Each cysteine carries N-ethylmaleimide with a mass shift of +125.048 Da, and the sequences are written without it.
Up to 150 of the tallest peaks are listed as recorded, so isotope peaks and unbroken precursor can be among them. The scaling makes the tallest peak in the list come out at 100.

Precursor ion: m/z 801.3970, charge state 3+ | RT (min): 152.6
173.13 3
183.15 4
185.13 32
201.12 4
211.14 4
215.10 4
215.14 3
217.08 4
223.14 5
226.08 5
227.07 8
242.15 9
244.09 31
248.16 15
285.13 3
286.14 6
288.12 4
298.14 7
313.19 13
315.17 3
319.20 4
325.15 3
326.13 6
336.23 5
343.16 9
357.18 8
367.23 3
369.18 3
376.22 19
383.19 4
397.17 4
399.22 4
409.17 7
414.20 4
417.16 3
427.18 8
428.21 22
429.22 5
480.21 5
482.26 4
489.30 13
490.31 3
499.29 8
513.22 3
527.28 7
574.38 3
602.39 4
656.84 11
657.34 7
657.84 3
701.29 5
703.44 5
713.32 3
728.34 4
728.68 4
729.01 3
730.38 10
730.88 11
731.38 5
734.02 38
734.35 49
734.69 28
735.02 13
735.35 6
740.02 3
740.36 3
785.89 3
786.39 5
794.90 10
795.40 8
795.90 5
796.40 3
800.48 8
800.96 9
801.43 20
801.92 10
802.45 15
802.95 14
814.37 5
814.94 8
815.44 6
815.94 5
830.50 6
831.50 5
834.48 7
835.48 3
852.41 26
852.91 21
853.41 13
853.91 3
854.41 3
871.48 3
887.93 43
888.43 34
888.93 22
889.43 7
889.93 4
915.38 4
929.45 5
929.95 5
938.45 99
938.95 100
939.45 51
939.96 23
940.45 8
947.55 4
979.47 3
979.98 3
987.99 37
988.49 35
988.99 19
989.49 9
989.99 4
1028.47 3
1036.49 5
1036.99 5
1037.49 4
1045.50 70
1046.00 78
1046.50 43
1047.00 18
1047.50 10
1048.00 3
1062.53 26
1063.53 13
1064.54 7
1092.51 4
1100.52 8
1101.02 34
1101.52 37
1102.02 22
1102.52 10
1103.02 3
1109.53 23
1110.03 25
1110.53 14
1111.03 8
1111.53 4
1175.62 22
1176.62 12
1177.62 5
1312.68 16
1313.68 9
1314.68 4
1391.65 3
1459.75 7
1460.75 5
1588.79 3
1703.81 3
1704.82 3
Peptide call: ALQDVTADEFHLCMTILGATK (very high)
PTMs: only the fixed ones
Elemental formula: C105H168N26O34S2
Monoisotopic mass: 2401.1658 Da
Error: +1.4 ppm
Backbone bonds with an ion: 18 of 20
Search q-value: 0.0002
Organism: Drosophila melanogaster
Neutral mass: 2401.169 Da
Order not shown by the fragments: A1-L2, T20-K21
Assignments: y2 (248.16); y3 (319.20); y4 (376.22); y5 (489.30); y6 (602.39); y7 (703.44); y8 (834.48); y9 (1062.53); y10 (1175.62); y11 (1312.68); y11(2+) (656.84); y12 (1459.75); y12(2+) (730.38); y13 (1588.79); y13(2+) (794.90); y14 (1703.81); y14(2+) (852.41); y15(2+) (887.93); y16(2+) (938.45); y17(2+) (987.99); y18(2+) (1045.50); y19(2+) (1109.53); y19(3+) (740.02); b2 (185.13); b3 (313.19); b4 (428.21); b5 (527.28); y13-H2O(2+) (785.89); y16-H2O(2+) (929.45); y17-NH3(2+) (979.47); y18-H2O(2+) (1036.49); y19-H2O(2+) (1100.52); y19-NH3(2+) (1101.02); a5 (499.29); int. VT-CO (173.13); int. VT (201.12); int. DV (215.10); int. TI (215.14); int. LQ (242.15); int. QD (244.09); int. FH (285.13); int. TAD (288.12); int. QDV (343.16); int. LQD (357.18); int. TADE (417.16); b4 isotope (429.22); y5 isotope (490.31); y11(2+) isotope (657.34); y11(2+) 2nd isotope (657.84); y12(2+) isotope (730.88); y12(2+) 2nd isotope (731.38); y19(3+) isotope (740.36); y13-H2O(2+) isotope (786.39); y13(2+) isotope (795.40); y13(2+) 2nd isotope (795.90); y13(2+) 3rd isotope (796.40); y8 isotope (835.48); y14(2+) isotope (852.91); y14(2+) 2nd isotope (853.41); y14(2+) 3rd isotope (853.91); y15(2+) isotope (888.43); y15(2+) 2nd isotope (888.93); y15(2+) 3rd isotope (889.43); y16-H2O(2+) isotope (929.95); y16(2+) isotope (938.95); y16(2+) 2nd isotope (939.45); y16(2+) 3rd isotope (939.96); y17-NH3(2+) isotope (979.98); y17(2+) isotope (988.49); y17(2+) 2nd isotope (988.99); y17(2+) 3rd isotope (989.49); y18-H2O(2+) isotope (1036.99); y18-H2O(2+) 2nd isotope (1037.49); y18(2+) isotope (1046.00); y18(2+) 2nd isotope (1046.50); y18(2+) 3rd isotope (1047.00); y9 isotope (1063.53); y9 2nd isotope (1064.54); y19-NH3(2+) isotope (1101.52); y19-NH3(2+) 2nd isotope (1102.02); y19-NH3(2+) 3rd isotope (1102.52); y19(2+) isotope (1110.03); y19(2+) 2nd isotope (1110.53); y19(2+) 3rd isotope (1111.03); y10 isotope (1176.62); y10 2nd isotope (1177.62); y11 isotope (1313.68); y11 2nd isotope (1314.68); y12 isotope (1460.75); y14 isotope (1704.82)

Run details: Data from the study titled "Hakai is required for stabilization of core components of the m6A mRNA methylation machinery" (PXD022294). The origin of the sample is Drosophila melanogaster. The peptides come from proteins digested with trypsin. Mass spectrometer Q Exactive Plus, fragmentation HCD.